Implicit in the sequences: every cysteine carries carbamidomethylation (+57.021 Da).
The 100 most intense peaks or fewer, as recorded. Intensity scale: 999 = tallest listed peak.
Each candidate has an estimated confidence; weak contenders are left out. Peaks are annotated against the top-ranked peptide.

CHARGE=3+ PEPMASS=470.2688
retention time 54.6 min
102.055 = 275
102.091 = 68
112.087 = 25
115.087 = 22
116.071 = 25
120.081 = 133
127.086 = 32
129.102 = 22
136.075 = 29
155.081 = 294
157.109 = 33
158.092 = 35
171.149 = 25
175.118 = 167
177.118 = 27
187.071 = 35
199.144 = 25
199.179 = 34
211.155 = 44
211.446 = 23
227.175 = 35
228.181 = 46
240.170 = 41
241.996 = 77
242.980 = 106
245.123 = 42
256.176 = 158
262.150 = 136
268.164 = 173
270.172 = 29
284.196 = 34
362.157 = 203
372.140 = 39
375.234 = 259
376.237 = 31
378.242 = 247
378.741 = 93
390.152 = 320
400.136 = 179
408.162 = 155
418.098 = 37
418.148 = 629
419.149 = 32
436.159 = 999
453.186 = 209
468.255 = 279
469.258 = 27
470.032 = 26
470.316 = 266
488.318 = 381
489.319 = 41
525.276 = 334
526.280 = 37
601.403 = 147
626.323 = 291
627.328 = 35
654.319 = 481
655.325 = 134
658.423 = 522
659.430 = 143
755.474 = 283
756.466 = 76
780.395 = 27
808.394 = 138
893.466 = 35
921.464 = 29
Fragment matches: y1 = 175.118, y2 = 262.150, y3 = 375.234, y4 = 488.318, y5 = 601.403, y6 = 658.423, y7 = 755.474, y7^2 = 378.242, b2 = 256.176, b3^2 = 177.118, b4 = 468.255, b5 = 525.276, b6 = 654.319, b8 = 808.394, y1-H2O = 157.109, y1-NH3 = 158.092, y2-NH3 = 245.123, a2 = 228.181, a6 = 626.323, a8 = 780.395, PG-CO internal = 127.086, PG internal = 155.081, GE internal = 187.071, LL-CO internal = 199.179, LL internal = 227.175, PGL internal = 268.164, GLL internal = 284.196, imm E = 102.055, imm R-NH3 = 112.087, y3 M+1 = 376.237, y7^2 M+1 = 378.741, b4 M+1 = 469.258, y4 M+1 = 489.319, b5 M+1 = 526.280, a6 M+1 = 627.328, b6 M+1 = 655.325, y6 M+1 = 659.430
Match: RVPDGEPGLLLSR (prob. 0.99)
Share of listed intensity explained: 59%; Cleavages seen: 11 of 12; Neutral mass: 1407.785 Da; Residues whose order the peaks leave open: R1-V2

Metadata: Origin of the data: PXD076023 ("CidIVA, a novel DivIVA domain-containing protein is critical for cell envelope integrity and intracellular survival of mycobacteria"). FLAG immunoprecipitation from cell lysates; reduction with TCEP, alkylation with iodoacetamide, trypsin digestion 16 h at 37 °C, C18 cleanup; LC-MS/MS on Orbitrap, Proteome Discoverer results. Sample details: organism: Mycobacterium smegmatis; material: cell lysate immunoprecipitate; treatment: anti-FLAG pull-down; time: 12 h growth. Proteins were subjected to digestion with trypsin. Precursors were fragmented using HCD; instrument: orbitrap.